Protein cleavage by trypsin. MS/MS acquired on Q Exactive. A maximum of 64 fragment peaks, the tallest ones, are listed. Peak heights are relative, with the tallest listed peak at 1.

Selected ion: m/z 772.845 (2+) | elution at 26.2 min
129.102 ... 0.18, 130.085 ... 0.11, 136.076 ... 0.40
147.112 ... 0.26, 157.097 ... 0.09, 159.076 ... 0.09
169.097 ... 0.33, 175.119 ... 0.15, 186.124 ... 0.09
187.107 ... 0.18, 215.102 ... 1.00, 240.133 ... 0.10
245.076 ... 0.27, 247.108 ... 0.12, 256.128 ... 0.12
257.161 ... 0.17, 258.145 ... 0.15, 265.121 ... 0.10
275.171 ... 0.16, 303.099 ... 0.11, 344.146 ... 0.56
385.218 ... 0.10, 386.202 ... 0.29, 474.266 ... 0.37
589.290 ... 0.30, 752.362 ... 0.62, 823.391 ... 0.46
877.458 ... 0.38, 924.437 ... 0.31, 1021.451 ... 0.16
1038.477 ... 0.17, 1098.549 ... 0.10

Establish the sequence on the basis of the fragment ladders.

Precursor m/z 772.845 at 2+ works out to 1543.675 Da neutral mass.

y series, read from the C-terminus, beginning at water plus a proton (19.018):
y1 147.112: +128.094 = K
y2 275.171: +128.059 = Q
y4 474.266: +199.095 = possibly A + Q (order not shown)
y5 589.290: +115.024 = D
y6 752.362: +163.072 = Y
y7 823.391: +71.029 = A
y8 924.437: +101.046 = T
y9 1038.477: +114.040 = N
Intact peptide (MH+) less the final y ion: 506.21 = a gap (residues unknown)

b ladder (N-terminus first), start = proton (1.007):
b2 215.102: +214.095 = possibly D + V (order not shown)
b3 344.146: +129.044 = E

Between the cleavages of b 344.146 and y 1038.477, by the precursor mass: 163.07 = Y

That gives <214.095>EYNTAYD<199.095>QK; these steps do not settle the rest.

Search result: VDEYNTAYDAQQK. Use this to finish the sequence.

214.095 = VD (calculated 214.095)
199.095 = AQ (calculated 199.096)
Whole peptide: calculated 1543.679 Da, measured 1543.675.

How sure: 99%
Identified fragments: 147.112 = y(1), 275.171 = y(2), 474.266 = y(4), 589.290 = y(5), 752.362 = y(6), 823.391 = y(7), 924.437 = y(8), 1038.477 = y(9), 215.102 = b(2), 344.146 = b(3), 129.102 = y(1)-H2O, 130.085 = y(1)-NH3, 257.161 = y(2)-H2O, 258.145 = y(2)-NH3, 385.218 = y(3)-H2O, 386.202 = y(3)-NH3, 1021.451 = y(9)-NH3, 187.107 = a(2), 245.076 = internal DE, 136.076 = immonium Y